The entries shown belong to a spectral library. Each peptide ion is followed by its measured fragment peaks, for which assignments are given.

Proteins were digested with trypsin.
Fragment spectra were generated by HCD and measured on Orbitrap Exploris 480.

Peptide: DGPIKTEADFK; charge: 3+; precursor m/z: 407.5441
```text
	101.071[2%]
	102.055[4%] <immonium E>
	104.053[3%]
	110.071[6%]
	115.087[3%]
	120.081[100%] <immonium F>
	127.050[5%]
	127.087[4%]
	129.102[34%] <y(1)-H2O>
	129.114[2%]
	130.086[7%] <y(1)-NH3>
	131.118[6%]
	136.076[8%]
	143.118[14%]
	145.061[10%] <a(2)>
	145.097[5%]
	147.113[29%] <y(1)>
	155.082[3%]
	157.133[5%]
	158.093[2%]
	171.113[8%]
	173.056[7%] <b(2)>
	173.093[3%]
	175.119[9%]
	183.114[3%]
	183.149[12%]
	185.130[3%]
	185.165[21%]
	187.072[2%]
	201.124[3%]
	207.077[3%]
	207.114[3%]
	211.145[3%]
	213.160[6%]
	215.140[2%]
	217.138[3%]
	221.128[2%]
	224.102[6%]
	225.125[2%]
	228.134[2%]
	233.165[59%]
	235.111[3%]
	242.151[7%]
	242.184[2%]
	252.099[3%] <b(3)-H2O>
	261.158[18%]
	270.183[2%]
	276.172[2%] <y(2)-H2O>
	294.140[2%]
	294.181[34%] <y(2)>
	310.176[6%]
	324.680[2%]
	338.184[3%]
	341.220[2%]
	374.238[2%]
	378.202[3%]
	398.214[3%]
	409.211[2%] <y(3)>
	416.249[11%]
	452.225[8%]
	473.243[4%]
	476.264[3%] <y(8)++>
	480.243[5%] <y(4)>
	487.324[3%]
	489.228[4%]
	509.250[2%]
	525.296[3%]
	528.252[3%]
	536.253[3%]
	545.256[3%]
	551.298[3%]
	553.272[91%]
	563.263[3%]
	564.357[4%]
	566.265[3%]
	572.308[13%]
	587.355[3%]
	595.324[2%]
	602.351[18%]
	603.336[4%]
	609.295[3%] <y(5)>
	629.318[3%]
	630.361[2%]
	641.336[2%]
	643.416[12%]
	648.348[6%]
	666.357[23%]
	677.444[2%]
	682.359[2%]
	683.340[7%]
	692.329[2%] <y(6)-H2O>
	700.362[10%]
	701.380[3%]
	702.386[4%]
	710.336[11%] <y(6)>
	714.452[12%]
	715.444[8%]
	755.397[2%]
	838.424[7%] <y(7)>
	839.444[3%]
```
Confidence in the match: 99%

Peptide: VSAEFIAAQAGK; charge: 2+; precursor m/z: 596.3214
```text
	102.055[15%] <immonium E>
	110.071[100%]
	113.071[27%]
	115.087[11%]
	120.081[58%] <immonium F>
	129.102[39%] <y(1)-H2O>
	130.086[16%] <y(1)-NH3>
	131.081[9%]
	136.076[23%]
	141.102[8%]
	143.082[13%]
	143.118[7%]
	147.112[34%] <y(1)>
	157.134[24%]
	159.077[22%]
	159.112[39%] <a(2)>
	161.074[28%]
	169.097[33%] <b(2)-H2O>
	173.093[15%]
	175.120[24%]
	181.109[31%]
	185.092[8%]
	185.128[13%]
	187.107[36%] <b(2)>
	187.143[19%]
	189.069[29%]
	201.087[32%]
	201.123[20%]
	204.134[12%] <y(2)>
	209.103[81%]
	214.119[9%]
	215.139[17%]
	219.149[23%]
	229.118[8%]
	232.111[12%]
	233.165[10%]
	240.134[40%] <b(3)-H2O>
	244.091[14%]
	247.143[8%]
	248.161[20%]
	258.146[13%] <b(3)>
	260.106[13%]
	261.159[7%]
	275.170[18%] <y(3)>
	277.118[8%]
	288.119[22%] <internal-SAE>
	300.155[10%]
	304.176[12%]
	315.129[8%]
	322.187[12%]
	348.156[12%] <internal-AEF>
	349.207[18%]
	359.190[13%] <a(4)>
	369.175[10%] <b(4)-H2O>
	387.186[15%] <b(4)>
	403.230[20%] <y(4)>
	435.185[16%] <internal-SAEF>
	451.229[15%]
	474.265[33%] <y(5)>
	487.298[13%]
	489.230[7%]
	496.276[7%]
	545.303[81%] <y(6)>
	548.268[9%]
	586.802[9%]
	592.297[16%]
	616.342[31%]
	632.297[14%]
	634.283[8%]
	658.388[70%] <y(7)>
	688.843[8%]
	695.349[17%]
	705.390[13%]
	706.343[9%]
	724.371[8%]
	729.422[21%]
	740.397[35%]
	779.342[9%]
	805.455[81%] <y(8)>
	842.425[9%]
	844.445[21%]
	869.440[17%]
	875.434[8%]
	891.462[13%]
	931.479[29%]
	932.467[20%]
	934.484[52%]
	943.461[13%]
	945.515[8%]
	947.468[28%]
	963.490[10%]
	982.523[34%]
	1002.514[24%]
	1003.532[13%]
	1005.536[49%] <y(10)>
	1007.452[15%]
	1020.510[11%]
	1045.512[8%]
	1053.556[27%]
	1092.565[37%] <y(11)>
```
Confidence in the match: 99%